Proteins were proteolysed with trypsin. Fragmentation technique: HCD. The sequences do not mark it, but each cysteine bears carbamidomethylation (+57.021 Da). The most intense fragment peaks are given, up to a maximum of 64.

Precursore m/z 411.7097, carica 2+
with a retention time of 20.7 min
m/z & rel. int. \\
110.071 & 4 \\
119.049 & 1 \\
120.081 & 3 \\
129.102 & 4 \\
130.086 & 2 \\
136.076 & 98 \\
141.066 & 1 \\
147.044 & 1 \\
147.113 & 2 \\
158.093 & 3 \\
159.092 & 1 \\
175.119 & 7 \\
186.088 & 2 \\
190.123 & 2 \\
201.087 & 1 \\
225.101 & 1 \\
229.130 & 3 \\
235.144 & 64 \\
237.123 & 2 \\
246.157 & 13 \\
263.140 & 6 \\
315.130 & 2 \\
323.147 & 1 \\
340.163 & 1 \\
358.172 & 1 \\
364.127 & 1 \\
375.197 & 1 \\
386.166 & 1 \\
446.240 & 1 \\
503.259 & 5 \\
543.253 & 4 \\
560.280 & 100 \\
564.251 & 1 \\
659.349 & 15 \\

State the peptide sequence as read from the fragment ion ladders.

Neutral mass 821.405 Da (precursor m/z 411.7097, 2+).

Starting from water plus a proton (19.018), the y series reads from the C-terminus:
y1 175.119: +156.101 = R
y2 246.157: +71.038 = A
y3 375.197: +129.040 = E
y4 446.240: +71.043 = A
y5 503.259: +57.019 = G
y6 560.280: +57.021 = G
y7 659.349: +99.069 = V
Whole peptide (MH+) minus the last y ion: 163.06 = Y

This spectrum was matched to YVGGAEAR, which has a computed mass of 821.403 Da.

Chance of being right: 0.99
Assignments:
- imm(Y), 136.08
- y1-17, 158.09
- y1, 175.12
- internal-GGA, 186.09
- internal-AE, 201.09
- y2-17, 229.13
- a2, 235.14
- y2, 246.16
- b2, 263.14
- internal-GGAE, 315.13
- y3-17, 358.17
- y3, 375.20
- y4, 446.24
- y5, 503.26
- y6-17, 543.25
- y6, 560.28
- y7, 659.35